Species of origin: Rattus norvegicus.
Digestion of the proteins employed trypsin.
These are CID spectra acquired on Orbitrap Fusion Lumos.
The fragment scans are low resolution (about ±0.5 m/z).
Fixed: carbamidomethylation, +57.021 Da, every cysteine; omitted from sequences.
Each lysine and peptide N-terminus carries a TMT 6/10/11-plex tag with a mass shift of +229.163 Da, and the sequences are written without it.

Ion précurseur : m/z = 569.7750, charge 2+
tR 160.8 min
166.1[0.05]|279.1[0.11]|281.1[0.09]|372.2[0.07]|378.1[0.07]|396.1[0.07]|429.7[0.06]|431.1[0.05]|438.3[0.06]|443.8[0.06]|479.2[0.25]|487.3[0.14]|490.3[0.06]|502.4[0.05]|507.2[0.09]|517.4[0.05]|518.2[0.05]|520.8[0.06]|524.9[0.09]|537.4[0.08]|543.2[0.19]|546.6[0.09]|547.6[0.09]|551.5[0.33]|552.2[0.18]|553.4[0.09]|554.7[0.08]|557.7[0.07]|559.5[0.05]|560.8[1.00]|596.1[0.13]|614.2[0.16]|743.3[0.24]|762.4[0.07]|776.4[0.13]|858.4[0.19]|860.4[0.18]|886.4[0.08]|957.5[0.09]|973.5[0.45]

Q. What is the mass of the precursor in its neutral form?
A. The expression (m/z − 1.00728) × 2 evaluates to 1137.535 Da.

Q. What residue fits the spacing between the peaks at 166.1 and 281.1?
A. Gap: 115.0 | Match: aspartate (D) | Residue mass: 115.0

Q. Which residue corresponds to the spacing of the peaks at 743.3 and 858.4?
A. With a residue mass of 115.0, aspartate (D) matches the gap of 115.1.

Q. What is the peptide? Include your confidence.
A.
* LAEAEDDF [confident]

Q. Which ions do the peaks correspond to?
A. 166.1 y1, 281.1 y2, 396.1 y3, 596.1 y5, 543.2 b3, 614.2 b4, 743.3 b5, 858.4 b6, 973.5 b7, 378.1 y3-H2O, 507.2 y4-H2O, 560.8 precursor-H2O 2+

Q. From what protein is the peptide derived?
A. DnaJ homolog subfamily C member 3 (Dnajc3, Q9R0T3), residues 121 to 128.